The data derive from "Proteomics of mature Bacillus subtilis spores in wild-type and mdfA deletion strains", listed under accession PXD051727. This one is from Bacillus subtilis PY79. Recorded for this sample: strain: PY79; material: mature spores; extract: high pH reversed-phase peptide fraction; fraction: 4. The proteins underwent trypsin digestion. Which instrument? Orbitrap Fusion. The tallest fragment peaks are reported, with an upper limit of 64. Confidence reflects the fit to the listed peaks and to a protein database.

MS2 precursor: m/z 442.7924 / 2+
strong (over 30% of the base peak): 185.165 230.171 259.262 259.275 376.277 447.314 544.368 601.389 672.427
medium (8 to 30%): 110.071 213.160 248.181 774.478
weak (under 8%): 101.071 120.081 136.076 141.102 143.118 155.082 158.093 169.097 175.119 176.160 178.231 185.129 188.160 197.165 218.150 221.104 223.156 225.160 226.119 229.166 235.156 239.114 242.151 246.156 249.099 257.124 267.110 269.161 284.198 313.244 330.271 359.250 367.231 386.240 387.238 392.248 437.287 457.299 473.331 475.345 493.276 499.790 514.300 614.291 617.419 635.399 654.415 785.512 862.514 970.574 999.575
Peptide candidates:
1. VIAGPAK(+229.16), confident
Modified residues: a TMT 6/10/11-plex tag on K7
Chemical formula: C38[13C]4H74N9[15N]O10
Cleavages seen: 6 of 6
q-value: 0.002
Species: Bacillus subtilis
Precursor neutral mass: 883.570 Da
Order taken from the database: none
Identified fragments: y1+ = 376.277 | y2+ = 447.314 | y3+ = 544.368 | y4+ = 601.389 | y5+ = 672.427 | y6+ = 785.512 | b2+ = 213.160 | b3+ = 284.198 | y1-NH3+ = 359.250 | a2+ = 185.165 | internal-PA-CO = 141.102 | internal-GP = 155.082 | internal-PA = 169.097 | internal-IA = 185.129 | internal-AGP = 226.119 | internal-IAG = 242.151 | tag ion = 230.171